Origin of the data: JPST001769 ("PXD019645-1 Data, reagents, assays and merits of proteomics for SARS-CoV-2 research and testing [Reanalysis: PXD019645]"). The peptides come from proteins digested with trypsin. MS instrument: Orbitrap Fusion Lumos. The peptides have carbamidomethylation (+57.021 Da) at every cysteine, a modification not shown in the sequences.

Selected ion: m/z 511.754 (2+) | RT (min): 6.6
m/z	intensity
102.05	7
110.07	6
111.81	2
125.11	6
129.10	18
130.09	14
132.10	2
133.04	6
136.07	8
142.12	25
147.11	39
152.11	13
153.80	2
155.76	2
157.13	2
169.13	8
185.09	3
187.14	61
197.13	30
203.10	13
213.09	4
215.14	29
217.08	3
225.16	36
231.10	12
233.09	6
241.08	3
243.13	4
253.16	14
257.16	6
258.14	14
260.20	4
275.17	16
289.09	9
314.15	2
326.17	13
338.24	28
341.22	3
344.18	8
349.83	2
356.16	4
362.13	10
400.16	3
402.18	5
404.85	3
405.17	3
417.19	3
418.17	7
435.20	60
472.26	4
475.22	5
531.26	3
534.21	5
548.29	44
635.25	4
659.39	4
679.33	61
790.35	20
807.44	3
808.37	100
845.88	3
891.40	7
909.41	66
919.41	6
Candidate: LTEMLCQK - very high
Molecular formula: C42H75N11O14S2 | Monoisotopic mass: 1021.4936 Da | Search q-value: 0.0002 | Precursor neutral mass: 1021.493 Da
Labelled peaks:
102.05  E immonium
129.10  y1-H2O
130.09  y1-NH3
133.04  C(cam) immonium
147.11  y1
187.14  a2
197.13  b2-H2O
203.10  internal TE-CO
213.09  internal TE-H2O
215.14  b2
231.10  internal TE
257.16  y2-H2O
258.14  y2-NH3
275.17  y2
289.09  internal CQ
326.17  b3-H2O
344.18  b3
362.13  internal TEM
402.18  internal LCQ
405.17  internal MLC
417.19  y3-H2O
418.17  y3-NH3
435.20  y3
475.22  b4
531.26  y4-NH3
548.29  y4
679.33  y5
808.37  y6
891.40  y7-H2O
909.41  y7